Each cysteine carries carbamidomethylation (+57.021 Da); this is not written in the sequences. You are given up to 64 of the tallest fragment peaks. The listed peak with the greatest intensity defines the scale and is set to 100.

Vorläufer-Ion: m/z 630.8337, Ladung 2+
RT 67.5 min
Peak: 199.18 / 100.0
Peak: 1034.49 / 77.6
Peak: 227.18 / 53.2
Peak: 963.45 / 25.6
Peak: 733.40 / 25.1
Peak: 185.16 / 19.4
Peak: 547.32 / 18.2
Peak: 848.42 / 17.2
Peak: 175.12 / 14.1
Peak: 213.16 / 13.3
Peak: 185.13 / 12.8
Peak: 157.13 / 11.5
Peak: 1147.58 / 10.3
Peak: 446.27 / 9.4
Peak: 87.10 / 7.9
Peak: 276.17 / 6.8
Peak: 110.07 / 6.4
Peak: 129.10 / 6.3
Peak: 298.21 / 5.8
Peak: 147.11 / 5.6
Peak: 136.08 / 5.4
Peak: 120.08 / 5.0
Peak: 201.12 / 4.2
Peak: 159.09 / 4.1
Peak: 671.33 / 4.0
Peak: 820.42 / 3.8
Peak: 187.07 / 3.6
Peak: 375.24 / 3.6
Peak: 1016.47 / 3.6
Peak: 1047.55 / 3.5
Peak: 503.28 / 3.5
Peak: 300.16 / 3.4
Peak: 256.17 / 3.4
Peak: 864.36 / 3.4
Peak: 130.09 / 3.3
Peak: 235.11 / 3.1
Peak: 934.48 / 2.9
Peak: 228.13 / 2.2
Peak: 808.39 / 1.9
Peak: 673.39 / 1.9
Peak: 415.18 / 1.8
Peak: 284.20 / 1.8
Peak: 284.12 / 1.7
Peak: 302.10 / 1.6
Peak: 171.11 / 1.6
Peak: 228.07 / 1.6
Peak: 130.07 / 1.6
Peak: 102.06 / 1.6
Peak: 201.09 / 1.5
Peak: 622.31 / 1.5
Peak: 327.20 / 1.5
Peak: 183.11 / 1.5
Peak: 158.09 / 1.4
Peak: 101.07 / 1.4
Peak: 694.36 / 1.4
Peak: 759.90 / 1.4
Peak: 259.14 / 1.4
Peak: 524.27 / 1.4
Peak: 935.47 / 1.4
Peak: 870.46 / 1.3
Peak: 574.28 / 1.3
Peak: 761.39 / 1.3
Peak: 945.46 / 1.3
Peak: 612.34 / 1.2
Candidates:
* ILADDWTAVTR (confidence 99%)
Calculated mass: 1259.6510 Da; Bond coverage: 10 of 10; Protein: Methionine aminopeptidase (map, A1B3H7); Protein's organism: Paracoccus denitrificans
Identified fragments: {"internal-LA-CO": 157.13, "y(1)-NH3": 158.09, "Imm-W": 159.09, "internal-AV": 171.11, "y(1)": 175.12, "internal-VT-H2O": 183.11, "internal-LA": 185.13, "internal-AD": 187.07, "a(2)": 199.18, "internal-VT": 201.12, "b(2)": 227.18, "y(2)-NH3": 259.14, "y(2)": 276.17, "b(3)": 298.21, "internal-LAD": 300.16, "internal-ADD": 302.10, "y(3)": 375.24, "internal-LADD": 415.18, "y(4)": 446.27, "y(5)": 547.32, "parent-NH3^2": 622.31, "y(6)": 733.40, "y(7)": 848.42, "y(8)": 963.45, "y(9)-H2O": 1016.47, "y(9)": 1034.49, "y(10)": 1147.58}

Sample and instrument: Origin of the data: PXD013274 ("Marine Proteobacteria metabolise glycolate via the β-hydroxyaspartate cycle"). The sample originates from Paracoccus denitrificans PD1222. Recorded for this sample: strain: PD1222; material: cells; time: mid-exponential phase; extract: SDS lysate, tryptic peptides (SP3). Proteolytic enzyme: trypsin. Run on Q Exactive.